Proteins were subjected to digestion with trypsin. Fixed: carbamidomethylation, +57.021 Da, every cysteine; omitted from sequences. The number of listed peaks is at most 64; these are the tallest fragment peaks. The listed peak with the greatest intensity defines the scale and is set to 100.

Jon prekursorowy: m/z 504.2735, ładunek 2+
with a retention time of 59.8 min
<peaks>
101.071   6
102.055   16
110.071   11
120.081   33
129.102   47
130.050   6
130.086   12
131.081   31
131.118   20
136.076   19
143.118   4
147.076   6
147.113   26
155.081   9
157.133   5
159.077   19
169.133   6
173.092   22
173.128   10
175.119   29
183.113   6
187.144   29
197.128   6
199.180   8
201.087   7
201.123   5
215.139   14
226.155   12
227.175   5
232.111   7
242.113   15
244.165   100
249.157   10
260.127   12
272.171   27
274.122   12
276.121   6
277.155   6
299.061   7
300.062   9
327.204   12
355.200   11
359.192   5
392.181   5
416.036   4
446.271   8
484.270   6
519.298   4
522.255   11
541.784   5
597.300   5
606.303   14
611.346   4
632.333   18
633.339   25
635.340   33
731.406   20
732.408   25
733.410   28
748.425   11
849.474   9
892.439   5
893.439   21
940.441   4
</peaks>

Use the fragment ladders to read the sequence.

The uncharged mass of the precursor at m/z 504.2735 (2+) is 1006.532 Da.

Starting from water plus a proton (19.018), the y series reads from the C-terminus:
y1 147.113: +128.095 = K
y2 244.165: +97.052 = P
y3 359.192: +115.027 = D
y4 522.255: +163.063 = Y
y5 635.340: +113.085 = L/I
y6 748.425: +113.085 = L/I
y7 849.474: +101.049 = T
From the final y ion to the whole peptide (MH+): 158.07 = maybe A + S, or G + T; order not shown

Series: b; read from: N-terminus; start: a proton (1.007):
b2 159.077: +158.070 = maybe A + S, or G + T; order not shown
b3 260.127: +101.050 = T

From these steps alone: [158.070]TLLYDPK. Read L as L or I.

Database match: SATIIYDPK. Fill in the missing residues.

SA accounts for the 158.070 gap (calc. 158.069).
Whole peptide: calculated 1006.534 Da, measured 1006.532.

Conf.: 99%
Ion assignments: y1-H2O = 129.102 | y1-NH3 = 130.086 | a2 = 131.081 | imm(Y) = 136.076 | y1 = 147.113 | b2 = 159.077 | y2-H2O = 226.155 | b3-H2O = 242.113 | y2 = 244.165 | b3 = 260.127 | b4-H2O = 355.200 | y3 = 359.192 | int(IYD) = 392.181 | y4 = 522.255 | y5 = 635.340 | y6-NH3 = 731.406 | y6 = 748.425 | y7 = 849.474